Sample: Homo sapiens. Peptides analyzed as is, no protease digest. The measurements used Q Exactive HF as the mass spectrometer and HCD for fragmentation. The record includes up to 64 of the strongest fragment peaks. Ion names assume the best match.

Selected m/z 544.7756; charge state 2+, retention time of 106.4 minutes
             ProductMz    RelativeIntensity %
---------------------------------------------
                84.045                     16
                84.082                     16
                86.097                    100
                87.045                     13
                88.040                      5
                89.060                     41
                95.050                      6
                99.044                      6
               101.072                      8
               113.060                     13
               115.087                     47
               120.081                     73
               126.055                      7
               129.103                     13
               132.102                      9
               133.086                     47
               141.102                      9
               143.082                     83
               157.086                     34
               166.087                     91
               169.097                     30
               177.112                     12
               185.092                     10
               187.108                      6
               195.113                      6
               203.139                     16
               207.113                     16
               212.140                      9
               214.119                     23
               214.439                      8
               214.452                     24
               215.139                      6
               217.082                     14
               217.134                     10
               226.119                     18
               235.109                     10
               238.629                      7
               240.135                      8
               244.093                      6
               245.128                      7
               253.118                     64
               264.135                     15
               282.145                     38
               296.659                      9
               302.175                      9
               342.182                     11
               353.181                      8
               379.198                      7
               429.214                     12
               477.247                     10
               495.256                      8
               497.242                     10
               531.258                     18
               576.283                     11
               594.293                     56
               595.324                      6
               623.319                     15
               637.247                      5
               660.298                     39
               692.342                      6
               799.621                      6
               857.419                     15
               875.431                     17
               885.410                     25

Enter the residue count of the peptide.
Residues: 11.

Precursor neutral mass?
It is 1087.537 Da, since (m/z − 1.00728) × 2 gives that value.

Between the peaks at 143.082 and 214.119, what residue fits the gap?
Gap of 71.037 observed, consistent with residue mass 71.037 for alanine (A).

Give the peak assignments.
m/z 115.09: a2
m/z 120.08: imm(F)
m/z 143.08: b2
m/z 166.09: y1
m/z 214.12: b3
m/z 235.11: y2-H2O
m/z 240.14: int. AAP
m/z 253.12: y2
m/z 264.14: int. PPS-H2O
m/z 282.15: int. PPS
m/z 342.18: int. PPF
m/z 353.18: int. APPS
m/z 379.20: int. PPSP
m/z 429.21: int. SPPF
m/z 477.25: b6-H2O
m/z 495.26: b6
m/z 497.24: y4
m/z 576.28: y5-H2O
m/z 594.29: y5
m/z 623.32: int. PPSPPF
m/z 857.42: y8-H2O
m/z 875.43: y8

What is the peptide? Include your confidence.
  AAAPPSPPFSF [secure]

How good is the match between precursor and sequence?
By calculation the m/z is 544.7742, which means an error of +2.6 ppm.

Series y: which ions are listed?
y1, y2, y4, y5 and y8.